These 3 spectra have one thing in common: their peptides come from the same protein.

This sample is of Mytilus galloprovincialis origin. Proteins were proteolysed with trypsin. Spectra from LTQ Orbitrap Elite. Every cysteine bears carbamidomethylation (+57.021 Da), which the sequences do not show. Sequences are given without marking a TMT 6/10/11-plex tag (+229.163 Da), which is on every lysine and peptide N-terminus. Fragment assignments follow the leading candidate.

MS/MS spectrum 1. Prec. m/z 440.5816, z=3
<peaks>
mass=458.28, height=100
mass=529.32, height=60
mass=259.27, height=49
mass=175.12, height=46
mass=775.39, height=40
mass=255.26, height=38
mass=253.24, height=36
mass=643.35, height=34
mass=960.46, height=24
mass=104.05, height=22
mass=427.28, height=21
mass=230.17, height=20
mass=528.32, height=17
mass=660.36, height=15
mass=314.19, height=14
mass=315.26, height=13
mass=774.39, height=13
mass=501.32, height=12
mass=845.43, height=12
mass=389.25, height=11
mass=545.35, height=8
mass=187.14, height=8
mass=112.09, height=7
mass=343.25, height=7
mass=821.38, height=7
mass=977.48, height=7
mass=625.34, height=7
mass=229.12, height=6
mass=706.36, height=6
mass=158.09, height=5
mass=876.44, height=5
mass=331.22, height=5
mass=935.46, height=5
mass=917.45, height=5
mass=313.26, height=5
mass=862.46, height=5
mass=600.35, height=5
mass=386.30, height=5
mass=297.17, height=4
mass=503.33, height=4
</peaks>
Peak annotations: [(175.12, "y(1) +R"), (331.22, "y(2) +R"), (545.35, "y(4) +TL"), (862.46, "y(7) +AMD"), (977.48, "y(8) +D"), (343.25, "b(1) +L"), (458.28, "b(2) +D"), (529.32, "b(3) +A"), (660.36, "b(4) +M"), (775.39, "b(5) +D"), (876.44, "b(6) +T"), (158.09, "y(1)-17"), (314.19, "y(2)-17"), (427.28, "y(3)-17"), (528.32, "y(4)-17"), (643.35, "y(5)-17"), (774.39, "y(6)-17"), (845.43, "y(7)-17"), (960.46, "y(8)-17"), (315.26, "a(1)"), (501.32, "a(3)"), (104.05, "Imm-M"), (112.09, "Imm-R-17"), (230.17, "whole tag")]
Leading candidate: LDAMDTLRR (0.99)

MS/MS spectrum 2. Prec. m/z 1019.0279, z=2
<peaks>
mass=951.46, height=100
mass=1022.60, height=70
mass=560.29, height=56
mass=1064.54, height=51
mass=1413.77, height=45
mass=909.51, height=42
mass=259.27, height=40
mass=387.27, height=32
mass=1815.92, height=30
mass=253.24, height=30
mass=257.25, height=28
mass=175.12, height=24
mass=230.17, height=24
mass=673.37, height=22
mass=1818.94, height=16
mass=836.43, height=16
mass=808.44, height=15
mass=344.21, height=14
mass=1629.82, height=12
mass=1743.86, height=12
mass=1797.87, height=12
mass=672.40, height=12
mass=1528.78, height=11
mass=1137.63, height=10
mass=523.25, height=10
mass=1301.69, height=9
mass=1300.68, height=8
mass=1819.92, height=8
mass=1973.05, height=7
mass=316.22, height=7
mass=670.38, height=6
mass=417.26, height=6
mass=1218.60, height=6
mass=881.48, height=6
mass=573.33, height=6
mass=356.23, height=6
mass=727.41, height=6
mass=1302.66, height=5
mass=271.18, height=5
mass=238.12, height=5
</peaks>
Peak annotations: [(175.12, "y(1) +R"), (387.27, "y(3) +VL"), (573.33, "y(5) +AD"), (672.40, "y(6) +V"), (344.21, "b(1) +N"), (560.29, "b(3) +TD"), (673.37, "b(4) +L"), (836.43, "b(5) +Y"), (951.46, "b(6) +D"), (1064.54, "b(7) +L"), (271.18, "y(2)-17"), (909.51, "y(9)-64"), (1022.60, "y(10)-64"), (1137.63, "y(11)-64"), (1300.68, "y(12)-64"), (1413.77, "y(13)-64"), (316.22, "a(1)"), (417.26, "a(2)"), (808.44, "a(5)"), (230.17, "whole tag"), (1301.69, "y(12)-64 iso1")]
Leading candidate: NTDLYDLPGM[+15.9949]VADVLR (0.98)

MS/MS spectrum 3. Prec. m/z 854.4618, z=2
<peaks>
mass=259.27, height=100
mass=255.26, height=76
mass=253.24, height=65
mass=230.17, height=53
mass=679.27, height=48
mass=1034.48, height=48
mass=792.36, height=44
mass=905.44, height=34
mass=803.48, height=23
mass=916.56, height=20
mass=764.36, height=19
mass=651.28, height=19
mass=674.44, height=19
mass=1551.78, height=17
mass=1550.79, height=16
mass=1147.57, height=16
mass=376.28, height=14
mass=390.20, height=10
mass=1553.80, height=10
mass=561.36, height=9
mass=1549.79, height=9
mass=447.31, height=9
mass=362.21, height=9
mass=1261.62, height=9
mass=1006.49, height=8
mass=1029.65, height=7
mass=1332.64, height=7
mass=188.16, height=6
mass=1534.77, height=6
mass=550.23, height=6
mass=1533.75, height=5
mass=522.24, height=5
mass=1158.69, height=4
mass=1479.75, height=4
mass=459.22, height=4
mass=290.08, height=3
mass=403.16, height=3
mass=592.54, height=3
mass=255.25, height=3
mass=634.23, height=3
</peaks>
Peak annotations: [(376.28, "y(1) +K"), (447.31, "y(2) +A"), (561.36, "y(3) +N"), (674.44, "y(4) +L"), (803.48, "y(5) +E"), (916.56, "y(6) +I"), (1029.65, "y(7) +I"), (1158.69, "y(8) +E"), (390.20, "b(1) +C"), (550.23, "b(2) +C"), (679.27, "b(3) +E"), (792.36, "b(4) +I"), (905.44, "b(5) +I"), (1034.48, "b(6) +E"), (1147.57, "b(7) +L"), (1261.62, "b(8) +N"), (1332.64, "b(9) +A"), (362.21, "a(1)"), (522.24, "a(2)"), (651.28, "a(3)"), (764.36, "a(4)"), (1006.49, "a(6)"), (290.08, "int(CE)"), (403.16, "int(CEI)"), (230.17, "whole tag")]
Leading candidate: CCEIIELNAK (0.99)

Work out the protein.
Mitochondria-eating protein (MGAL_10B062351, A0A8B6E895).

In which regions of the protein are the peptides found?
CCEIIELNAK (40-49), LDAMDTLRR (334-342), NTDLYDLPGMVADVLR (401-416).

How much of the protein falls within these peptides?
35 out of 810 residues (4%).